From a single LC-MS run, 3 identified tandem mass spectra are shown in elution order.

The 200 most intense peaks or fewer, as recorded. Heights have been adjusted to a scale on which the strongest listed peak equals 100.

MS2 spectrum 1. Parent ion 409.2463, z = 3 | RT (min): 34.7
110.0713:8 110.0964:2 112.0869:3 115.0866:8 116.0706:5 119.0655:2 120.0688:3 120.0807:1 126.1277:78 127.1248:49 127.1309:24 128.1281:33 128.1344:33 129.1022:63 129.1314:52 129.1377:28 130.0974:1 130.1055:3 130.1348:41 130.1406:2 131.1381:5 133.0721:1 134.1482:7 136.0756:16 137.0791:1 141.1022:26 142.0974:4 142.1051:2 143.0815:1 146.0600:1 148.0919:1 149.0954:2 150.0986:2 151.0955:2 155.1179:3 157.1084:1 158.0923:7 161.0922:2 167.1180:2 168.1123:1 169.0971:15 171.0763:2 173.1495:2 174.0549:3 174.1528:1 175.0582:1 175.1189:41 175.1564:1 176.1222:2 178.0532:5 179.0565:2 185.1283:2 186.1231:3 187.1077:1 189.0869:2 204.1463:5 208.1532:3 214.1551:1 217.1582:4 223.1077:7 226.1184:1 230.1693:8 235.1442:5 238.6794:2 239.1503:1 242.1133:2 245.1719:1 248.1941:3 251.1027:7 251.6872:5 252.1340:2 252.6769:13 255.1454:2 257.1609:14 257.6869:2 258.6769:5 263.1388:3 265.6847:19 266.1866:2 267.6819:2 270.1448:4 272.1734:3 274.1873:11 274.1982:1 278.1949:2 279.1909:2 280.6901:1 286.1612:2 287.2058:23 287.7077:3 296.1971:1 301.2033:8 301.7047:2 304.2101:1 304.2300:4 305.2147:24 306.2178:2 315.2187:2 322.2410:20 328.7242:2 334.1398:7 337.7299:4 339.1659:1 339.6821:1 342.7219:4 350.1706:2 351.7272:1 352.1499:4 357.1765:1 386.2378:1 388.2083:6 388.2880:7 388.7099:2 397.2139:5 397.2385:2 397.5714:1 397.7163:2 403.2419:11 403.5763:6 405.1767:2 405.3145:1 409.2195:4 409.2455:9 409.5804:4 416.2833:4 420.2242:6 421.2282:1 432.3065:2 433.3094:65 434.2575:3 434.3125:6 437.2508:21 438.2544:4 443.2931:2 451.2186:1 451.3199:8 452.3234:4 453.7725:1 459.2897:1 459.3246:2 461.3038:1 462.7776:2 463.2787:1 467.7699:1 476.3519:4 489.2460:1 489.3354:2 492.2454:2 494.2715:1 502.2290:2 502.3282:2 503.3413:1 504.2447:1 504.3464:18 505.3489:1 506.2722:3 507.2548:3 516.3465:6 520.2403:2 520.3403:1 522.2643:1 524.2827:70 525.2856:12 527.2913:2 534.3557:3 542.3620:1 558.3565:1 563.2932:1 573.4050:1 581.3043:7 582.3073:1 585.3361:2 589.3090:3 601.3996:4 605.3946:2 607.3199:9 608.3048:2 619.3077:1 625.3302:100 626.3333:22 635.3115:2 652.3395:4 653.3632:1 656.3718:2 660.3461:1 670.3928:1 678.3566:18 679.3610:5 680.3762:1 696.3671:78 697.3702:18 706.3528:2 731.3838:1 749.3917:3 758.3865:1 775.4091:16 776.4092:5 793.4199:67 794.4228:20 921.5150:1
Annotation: y5 = 625.3302; tag reporter = 126.1277; y6 = 696.3671; y4 = 524.2827; y7 = 793.4199; b1 = 433.3094; tag reporter = 129.1314; tag reporter = 127.1248; y1 = 175.1189; tag reporter = 130.1348; tag reporter = 128.1281; tag reporter = 128.1344; tag reporter = 129.1377; internal-PA-CO = 141.1022; intact tag = 305.2147; tag reporter = 127.1309; y5 isotope = 626.3333; y3 = 437.2508; y7 isotope = 794.4228; b2++ = 265.6847; y6-H2O = 678.3566; y6 isotope = 697.3702; imm(Y) = 136.0756; y7-H2O = 775.4091; internal-PA = 169.0971; y2-NH3 = 257.1609; y4 isotope = 525.2856; y2 = 274.1873; precursor-H2O+++ = 403.2419; y5-H2O = 607.3199; precursor+++ = 409.2455; b3++ = 301.2033; y1-NH3 = 158.0923; internal-SY = 251.1027; internal-TSY-H2O = 334.1398; internal-SY-CO = 223.1077; tag reporter = 134.1482; y3-NH3 = 420.2242; b1 isotope = 434.3125; y7-H2O++ = 388.2083; precursor-H2O+++ isotope = 403.5763; y7-H2O isotope = 776.4092; y7++ = 397.2139; y6-H2O isotope = 679.3610; tag reporter = 131.1381; internal-YV-CO = 235.1442; internal-TSY = 352.1499; b4-H2O++ = 342.7219; internal-PAT = 270.1448; precursor+++ isotope = 409.5804; b1++ = 217.1582; y3 isotope = 438.2544; b3 = 601.3996; imm(R-NH3) = 112.0869; y4-NH3 = 507.2548; y4-H2O = 506.2722; internal-YV = 263.1388; internal-TS-CO = 161.0922; intact tag isotope = 306.2178; tag reporter = 130.1406; internal-TS = 189.0869; internal-PAT-H2O = 252.1340; internal-SYV = 350.1706; b2++ isotope = 266.1866; y5-NH3 = 608.3048; internal-PATSY = 520.2403; y1 isotope = 176.1222; y7++ isotope = 397.7163; internal-PA-CO isotope = 142.1051; y7-H2O++ isotope = 388.7099; b3++ isotope = 301.7047; internal-TS-H2O = 171.0763; internal-TSYV = 451.2186; a3 = 573.4050; b5-H2O++ = 386.2378; internal-PATSYV = 619.3077; b6-H2O++ = 467.7699; b4++ = 351.7272; y1-H2O = 157.1084; y6-H2O++ = 339.6821; a1 = 405.3145; imm(Y) isotope = 137.0791; internal-PATS = 357.1765; y3-NH3 isotope = 421.2282
Sequences that fit:
1) [TMTpro]-KPATSYVR: 98%

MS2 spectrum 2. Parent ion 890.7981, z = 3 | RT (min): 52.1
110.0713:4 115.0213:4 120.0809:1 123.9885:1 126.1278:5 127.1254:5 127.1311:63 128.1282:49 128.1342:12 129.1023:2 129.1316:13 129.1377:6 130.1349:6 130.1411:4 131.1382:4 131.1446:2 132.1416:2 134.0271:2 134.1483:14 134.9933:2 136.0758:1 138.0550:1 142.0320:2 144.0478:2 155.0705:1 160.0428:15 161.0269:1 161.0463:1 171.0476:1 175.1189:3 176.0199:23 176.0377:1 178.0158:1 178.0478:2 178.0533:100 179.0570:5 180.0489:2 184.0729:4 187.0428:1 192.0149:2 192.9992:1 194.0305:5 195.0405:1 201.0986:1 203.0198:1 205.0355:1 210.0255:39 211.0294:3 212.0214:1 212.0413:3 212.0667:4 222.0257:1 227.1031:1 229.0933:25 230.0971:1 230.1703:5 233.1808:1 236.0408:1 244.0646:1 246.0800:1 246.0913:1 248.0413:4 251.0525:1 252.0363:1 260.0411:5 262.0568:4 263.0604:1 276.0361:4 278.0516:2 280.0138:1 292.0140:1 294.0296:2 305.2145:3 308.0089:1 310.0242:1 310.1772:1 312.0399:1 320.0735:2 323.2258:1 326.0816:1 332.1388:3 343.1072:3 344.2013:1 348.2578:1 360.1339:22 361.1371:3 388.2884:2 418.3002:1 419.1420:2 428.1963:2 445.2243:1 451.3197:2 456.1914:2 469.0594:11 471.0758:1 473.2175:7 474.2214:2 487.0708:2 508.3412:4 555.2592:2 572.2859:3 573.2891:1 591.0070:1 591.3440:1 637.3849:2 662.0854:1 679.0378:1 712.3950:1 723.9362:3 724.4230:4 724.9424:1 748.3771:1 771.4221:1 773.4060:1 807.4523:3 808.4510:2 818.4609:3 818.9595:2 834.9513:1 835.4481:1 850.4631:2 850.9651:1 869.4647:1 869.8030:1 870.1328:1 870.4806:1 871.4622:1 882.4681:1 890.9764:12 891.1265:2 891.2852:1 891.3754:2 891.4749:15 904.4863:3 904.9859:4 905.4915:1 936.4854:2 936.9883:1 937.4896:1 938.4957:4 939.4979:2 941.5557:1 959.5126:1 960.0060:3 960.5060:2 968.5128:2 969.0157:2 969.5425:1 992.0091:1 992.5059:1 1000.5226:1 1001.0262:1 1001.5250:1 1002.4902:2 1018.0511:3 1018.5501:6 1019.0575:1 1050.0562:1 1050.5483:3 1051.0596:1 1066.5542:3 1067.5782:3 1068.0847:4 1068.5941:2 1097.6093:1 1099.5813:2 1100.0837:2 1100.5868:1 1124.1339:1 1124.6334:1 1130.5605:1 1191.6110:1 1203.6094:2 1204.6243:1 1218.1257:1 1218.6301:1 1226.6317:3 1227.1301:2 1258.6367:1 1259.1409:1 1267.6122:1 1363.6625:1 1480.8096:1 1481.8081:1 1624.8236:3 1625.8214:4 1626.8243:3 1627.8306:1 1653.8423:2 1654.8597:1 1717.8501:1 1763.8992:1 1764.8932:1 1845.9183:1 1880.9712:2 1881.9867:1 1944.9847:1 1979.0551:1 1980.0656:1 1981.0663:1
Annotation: tag reporter = 127.1311; tag reporter = 128.1282; b2 = 229.0933; b3 = 360.1339; tag reporter = 134.1483; tag reporter = 129.1316; tag reporter = 128.1342; b4 = 473.2175; tag reporter = 130.1349; tag reporter = 129.1377; y13-CH4SO++ isotope = 1018.5501; tag reporter = 127.1254; tag reporter = 126.1278; imm(H) = 110.0713; y2 = 508.3412; tag reporter = 131.1382; y6-CH4SO = 938.4957; y11-CH4SO++ isotope = 904.9859; y4 = 724.4230; y14-CH4SO++ isotope = 1068.0847; b2-NH3 = 212.0667; tag reporter = 130.1411; y9-CH4SO++ = 818.4609; y13-CH4SO++ = 1018.0511; y11-CH4SO++ = 904.4863; intact tag = 305.2145; y14-CH4SO++ = 1067.5782; b3-NH3 = 343.1072; y5-CH4SO = 807.4523; b3 isotope = 361.1371; b5 = 572.2859; a3 = 332.1388; y7-CH4SO = 1066.5542; y1 = 451.3197; y14-CH4SO++ 2nd isotope = 1068.5941; y12-CH4SO++ isotope = 969.0157; y14++ isotope = 1100.0837; y9++ = 850.4631; y3 = 637.3849; y14++ = 1099.5813; y9-CH4SO++ isotope = 818.9595; y11++ = 936.4854; y12-CH4SO++ = 968.5128; tag reporter = 132.1416; y6 = 1002.4902; y6-CH4SO isotope = 939.4979; y5-CH4SO isotope = 808.4510; y8-CH4SO = 1203.6094; tag reporter = 131.1446; b4 isotope = 474.2214; b4-NH3 = 456.1914; b5-NH3 = 555.2592; y11++ isotope = 936.9883; y12-NH3++ = 992.0091; y13-CH4SO++ 2nd isotope = 1019.0575; y5 = 871.4622; y12-NH3++ isotope = 992.5059; y12++ = 1000.5226; y12++ isotope = 1001.0262; precursor-CH4SO+++ isotope = 869.8030; y11++ 2nd isotope = 937.4896; y13++ = 1050.0562; a2 = 201.0986; y7 = 1130.5605; b2 isotope = 230.0971; precursor-CH4SO+++ = 869.4647; b12++ = 834.9513; b12++ isotope = 835.4481; precursor-CH4SO+++ 2nd isotope = 870.1328; y12++ 2nd isotope = 1001.5250; y11-CH4SO++ 2nd isotope = 905.4915; internal-MIV = 344.2013; y9++ isotope = 850.9651; a4 = 445.2243; b5 isotope = 573.2891; y8 = 1267.6122; y14++ 2nd isotope = 1100.5868
Sequences that fit:
1) NNMIVVQGDK[TMTpro]HQMM[Oxidation]SEGK[TMTpro]: 85%
2) NNMIVVQGDK[TMTpro]HQM[Oxidation]MSEGK[TMTpro]: 15%
The fragments leave the site open.

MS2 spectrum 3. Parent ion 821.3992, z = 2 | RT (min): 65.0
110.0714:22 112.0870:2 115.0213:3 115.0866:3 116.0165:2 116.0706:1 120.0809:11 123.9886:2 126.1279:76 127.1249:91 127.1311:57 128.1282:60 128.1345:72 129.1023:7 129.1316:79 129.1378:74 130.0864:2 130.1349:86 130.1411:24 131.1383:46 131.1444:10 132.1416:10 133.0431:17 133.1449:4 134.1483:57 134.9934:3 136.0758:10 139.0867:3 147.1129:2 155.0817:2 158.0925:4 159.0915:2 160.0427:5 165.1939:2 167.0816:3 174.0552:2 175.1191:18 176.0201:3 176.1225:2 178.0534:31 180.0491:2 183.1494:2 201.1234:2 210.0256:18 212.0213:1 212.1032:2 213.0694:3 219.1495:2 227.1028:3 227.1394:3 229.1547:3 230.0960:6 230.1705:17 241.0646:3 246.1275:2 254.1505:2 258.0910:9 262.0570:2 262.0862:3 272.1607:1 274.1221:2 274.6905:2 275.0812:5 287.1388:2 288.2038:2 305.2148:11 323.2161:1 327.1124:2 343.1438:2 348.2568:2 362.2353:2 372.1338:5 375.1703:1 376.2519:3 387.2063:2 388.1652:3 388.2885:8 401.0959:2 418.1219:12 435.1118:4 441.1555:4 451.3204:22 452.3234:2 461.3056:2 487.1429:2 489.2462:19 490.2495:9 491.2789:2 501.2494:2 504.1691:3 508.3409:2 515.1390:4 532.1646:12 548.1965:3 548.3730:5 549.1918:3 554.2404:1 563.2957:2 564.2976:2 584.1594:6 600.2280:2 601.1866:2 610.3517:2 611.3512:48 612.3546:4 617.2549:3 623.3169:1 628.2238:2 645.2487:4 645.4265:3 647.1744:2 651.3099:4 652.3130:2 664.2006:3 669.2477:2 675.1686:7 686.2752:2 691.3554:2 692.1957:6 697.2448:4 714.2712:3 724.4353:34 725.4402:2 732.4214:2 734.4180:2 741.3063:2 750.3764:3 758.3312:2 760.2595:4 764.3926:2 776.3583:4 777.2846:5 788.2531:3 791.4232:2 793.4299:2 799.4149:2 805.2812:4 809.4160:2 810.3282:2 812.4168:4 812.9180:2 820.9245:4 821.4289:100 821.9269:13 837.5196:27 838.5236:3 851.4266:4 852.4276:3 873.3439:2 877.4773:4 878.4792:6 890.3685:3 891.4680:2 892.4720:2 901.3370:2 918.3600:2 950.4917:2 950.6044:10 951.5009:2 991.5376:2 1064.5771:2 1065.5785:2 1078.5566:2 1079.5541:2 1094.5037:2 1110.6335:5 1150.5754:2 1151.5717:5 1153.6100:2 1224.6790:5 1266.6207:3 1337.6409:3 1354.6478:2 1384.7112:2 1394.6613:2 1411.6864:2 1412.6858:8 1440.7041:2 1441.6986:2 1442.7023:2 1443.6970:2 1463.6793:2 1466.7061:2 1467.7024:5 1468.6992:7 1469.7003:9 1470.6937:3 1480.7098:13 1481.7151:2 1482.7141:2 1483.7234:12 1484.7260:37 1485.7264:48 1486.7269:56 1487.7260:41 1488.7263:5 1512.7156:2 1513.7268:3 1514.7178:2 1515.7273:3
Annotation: tag reporter = 127.1249; tag reporter = 130.1349; tag reporter = 129.1316; tag reporter = 126.1279; tag reporter = 129.1378; tag reporter = 128.1345; tag reporter = 128.1282; tag reporter = 134.1483; tag reporter = 127.1311; y2 = 611.3512; tag reporter = 131.1383; y3 = 724.4353; y4 = 837.5196; tag reporter = 130.1411; y1 = 451.3204; imm(C(cam)) = 133.0431; b4 = 532.1646; b3 = 418.1219; intact tag = 305.2148; y5 = 950.6044; tag reporter = 132.1416; tag reporter = 131.1444; b2 = 258.0910; b5-NH3 = 675.1686; b5 = 692.1957; a2 = 230.0960; y6 = 1110.6335; y7 = 1224.6790; internal-PC[Carbamidomethyl]N = 372.1338; a6 = 777.2846; b6 = 805.2812; internal-C[Carbamidomethyl]NC[Carbamidomethyl] = 435.1118; internal-PC[Carbamidomethyl]NC[Carbamidomethyl]L = 645.2487; tag reporter = 133.1449; y2 isotope = 612.3546; b4-NH3 = 515.1390; a4 = 504.1691; y4 isotope = 838.5236; b6-NH3 = 788.2531; a5 = 664.2006; internal-NC[Carbamidomethyl]L = 388.1652; internal-C[Carbamidomethyl]NC[Carbamidomethyl]L = 548.1965; a7 = 890.3685; y3 isotope = 725.4402; internal-PC[Carbamidomethyl]NC[Carbamidomethyl]LL = 758.3312; y8 = 1384.7112; y1 isotope = 452.3234; b7 = 918.3600; b7-NH3 = 901.3370; internal-C[Carbamidomethyl]LL = 387.2063; internal-NC[Carbamidomethyl]LL = 501.2494
Sequences that fit:
1) C[Carbamidomethyl]PC[Carbamidomethyl]NC[Carbamidomethyl]LLIC[Carbamidomethyl]K[TMTpro]: 99%

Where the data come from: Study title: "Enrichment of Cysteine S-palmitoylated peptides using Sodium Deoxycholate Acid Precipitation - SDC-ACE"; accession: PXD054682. Species in the dataset: Acyrthosiphon pisum and Mus musculus. Sample details: material: tissue membrane protein fraction (pooled TMT mix of six tissues); tmt channels: kidney, heart, brain, liver, brown adipose tissue, white adipose tissue (2 replicates each), tissue mixture; extract: SDC-ACE enriched de-palmitoylated peptides; method: TMTpro labelling, high pH RP fractionation, Orbitrap Exploris 480, HCD; fraction: high pH fraction 04. Enzymatic digestion was performed using trypsin. Fragmented using HCD.